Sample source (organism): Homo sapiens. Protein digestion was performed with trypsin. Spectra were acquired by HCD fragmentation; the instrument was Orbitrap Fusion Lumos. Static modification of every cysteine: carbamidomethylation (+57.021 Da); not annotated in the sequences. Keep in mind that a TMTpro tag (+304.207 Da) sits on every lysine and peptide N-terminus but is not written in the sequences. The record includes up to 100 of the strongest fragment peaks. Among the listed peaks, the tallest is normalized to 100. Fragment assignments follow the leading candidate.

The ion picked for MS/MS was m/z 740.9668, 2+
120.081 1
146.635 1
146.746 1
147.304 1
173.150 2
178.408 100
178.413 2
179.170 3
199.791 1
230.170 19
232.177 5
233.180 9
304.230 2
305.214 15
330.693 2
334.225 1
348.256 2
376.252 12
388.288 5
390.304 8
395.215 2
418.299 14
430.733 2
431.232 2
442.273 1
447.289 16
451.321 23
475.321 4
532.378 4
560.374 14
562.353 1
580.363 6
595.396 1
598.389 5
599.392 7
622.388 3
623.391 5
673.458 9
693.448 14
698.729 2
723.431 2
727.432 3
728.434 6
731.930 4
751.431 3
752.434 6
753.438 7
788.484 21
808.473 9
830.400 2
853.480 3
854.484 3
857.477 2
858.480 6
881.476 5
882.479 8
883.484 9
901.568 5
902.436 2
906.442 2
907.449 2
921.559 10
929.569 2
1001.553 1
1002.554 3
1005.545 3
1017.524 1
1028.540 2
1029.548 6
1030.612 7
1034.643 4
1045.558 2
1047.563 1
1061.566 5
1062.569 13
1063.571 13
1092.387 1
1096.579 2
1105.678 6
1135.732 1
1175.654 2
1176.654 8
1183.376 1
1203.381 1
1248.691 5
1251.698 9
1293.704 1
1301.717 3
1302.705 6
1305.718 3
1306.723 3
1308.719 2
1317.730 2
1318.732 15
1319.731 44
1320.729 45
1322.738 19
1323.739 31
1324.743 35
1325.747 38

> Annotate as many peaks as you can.
y(1) at 451.321; y(2) at 580.363; y(3) at 693.448; y(4) at 808.473; y(5) at 921.559; y(6) at 1034.643; y(7) at 1105.678; b(1) at 376.252; b(2) at 447.289; b(3) at 560.374; b(4) at 673.458; b(5) at 788.484; b(6) at 901.568; b(7) at 1030.612; y(2)-H2O at 562.353; a(1) at 348.256; a(3) at 532.378; whole tag at 305.214

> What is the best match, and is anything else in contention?
AAILDLEK
Est. probability: 99%

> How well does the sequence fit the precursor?
m/z (calc) = 740.9652; error = +2.2 ppm.

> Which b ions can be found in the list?
b1, b2, b3, b4, b5, b6 and b7.